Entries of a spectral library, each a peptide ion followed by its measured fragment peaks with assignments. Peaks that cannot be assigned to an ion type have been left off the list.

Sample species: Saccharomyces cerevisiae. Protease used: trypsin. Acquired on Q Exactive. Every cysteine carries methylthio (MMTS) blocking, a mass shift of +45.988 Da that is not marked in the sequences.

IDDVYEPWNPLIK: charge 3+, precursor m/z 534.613
129.102 | 46 y(1)-H2O
130.086 | 26 y(1)-NH3
136.075 | 100 Imm-Y
147.112 | 52 y(1)
159.091 | 32 Imm-W
187.143 | 18 y(3)(2+)
201.123 | 19 a(2)
229.117 | 9 b(2)
260.196 | 27 y(2)
330.128 | 20 internal DDV
344.145 | 41 b(3)
398.182 | 10 internal PWN
415.217 | 22 a(4)
434.256 | 28 y(7)(2+)
443.212 | 10 b(4)
470.333 | 45 y(4)
511.265 | 7 internal WNPL
584.378 | 32 y(5)
770.453 | 18 y(6)
867.505 | 31 y(7)
978.541 | 6 y(8)-H2O
Match probability: 0.99

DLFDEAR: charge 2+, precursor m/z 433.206
84.045 | 5 Imm-E-H2O
86.097 | 100 Imm-L/I
88.040 | 3 a(1)
102.055 | 3 Imm-E
120.081 | 34 Imm-F
158.092 | 2 y(1)-NH3
175.118 | 9 y(1)
201.123 | 65 a(2)
229.116 | 7 b(2)
235.106 | 1 internal FD-CO
246.156 | 13 y(2)
263.102 | 6 internal FD
375.196 | 13 y(3)
376.183 | 10 b(3)
490.223 | 16 y(4)
637.291 | 28 y(5)
Match probability: 0.98

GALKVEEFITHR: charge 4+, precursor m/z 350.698
101.071 | 68 a(2)
102.055 | 15 Imm-E
110.071 | 62 Imm-H
120.081 | 73 Imm-F
129.065 | 22 b(2)
158.092 | 9 y(1)-NH3
175.118 | 63 y(1)
312.178 | 22 y(2)
344.180 | 14 y(8)(3+)
358.159 | 10 internal VEE
413.225 | 100 y(3)
526.307 | 28 y(4)
579.818 | 9 y(9)(2+)
673.378 | 16 y(5)
802.418 | 21 y(6)
931.455 | 11 y(7)
Match probability: 0.99

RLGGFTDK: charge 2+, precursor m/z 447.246
74.061 | 33 Imm-T
84.081 | 86 Imm-K-NH3
86.097 | 98 Imm-L/I
88.040 | 14 Imm-D
112.087 | 11 Imm-R-NH3
120.081 | 65 Imm-F
129.102 | 100 y(1)-H2O
130.086 | 51 y(1)-NH3
147.113 | 73 y(1)
244.129 | 10 y(2)-H2O
262.140 | 21 y(2)
345.175 | 7 y(3)-H2O
363.185 | 8 y(3)
384.235 | 12 b(4)
438.241 | 8 precursor-H2O(2+)
438.736 | 6 precursor-NH3(2+)
503.309 | 17 a(5)
531.302 | 27 b(5)
604.356 | 19 a(6)
614.341 | 7 b(6)-H2O
632.352 | 15 b(6)
730.355 | 9 b(7)-NH3
747.378 | 46 b(7)
Match probability: 0.98